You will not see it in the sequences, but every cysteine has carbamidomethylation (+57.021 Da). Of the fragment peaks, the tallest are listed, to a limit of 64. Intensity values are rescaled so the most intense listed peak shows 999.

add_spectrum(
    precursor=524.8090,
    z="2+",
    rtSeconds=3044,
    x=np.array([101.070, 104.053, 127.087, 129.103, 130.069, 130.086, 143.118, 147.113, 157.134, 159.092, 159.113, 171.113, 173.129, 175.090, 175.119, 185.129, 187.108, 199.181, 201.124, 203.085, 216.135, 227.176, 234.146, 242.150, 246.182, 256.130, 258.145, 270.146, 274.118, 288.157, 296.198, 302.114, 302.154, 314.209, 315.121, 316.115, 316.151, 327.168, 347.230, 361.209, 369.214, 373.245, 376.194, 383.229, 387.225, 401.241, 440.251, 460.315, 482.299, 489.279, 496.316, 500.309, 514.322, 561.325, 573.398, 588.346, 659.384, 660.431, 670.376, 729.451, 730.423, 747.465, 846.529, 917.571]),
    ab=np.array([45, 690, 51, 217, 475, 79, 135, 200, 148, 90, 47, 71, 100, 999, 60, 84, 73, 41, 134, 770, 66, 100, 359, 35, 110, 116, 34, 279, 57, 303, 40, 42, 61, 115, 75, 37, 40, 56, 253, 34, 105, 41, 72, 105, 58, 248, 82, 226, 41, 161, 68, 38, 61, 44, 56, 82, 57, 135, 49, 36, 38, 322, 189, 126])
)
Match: MAVSSILLSK, 0.99
Modified residues: none; Chemical formula: C46H85N11O14S; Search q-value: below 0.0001; Measured neutral mass: 1047.603 Da; Residues the ladder does not order: none
Peak identities:
104.053	imm. M
129.103	y1-18
130.086	y1-17
143.118	int AV-28
147.113	y1
159.113	int VS-28
171.113	int AV
173.129	int SI-28
175.090	a2
187.108	int VS
199.181	int IL-28
201.124	int SI
203.085	b2
216.135	y2-18
227.176	int IL
234.146	y2
258.145	int AVS
270.146	int SSI-18
288.157	int SSI
296.198	int SIL-18
302.154	b3
314.209	int SIL
347.230	y3
387.225	int VSSI
401.241	int SSIL
460.315	y4
573.398	y5
660.431	y6
729.451	y7-18
747.465	y7
846.529	y8
917.571	y9
Apparently also in the isolation window: IKDEALVAAAVLSNR/3 at m/z 523.97, with y1 175.119, y3 376.194, y4 489.279, y5 588.346, y6 659.384, b6 670.376, y7 730.423

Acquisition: The sample: material: cell pellet. Peptides were generated by digestion with trypsin. These spectra were measured on Q Exactive.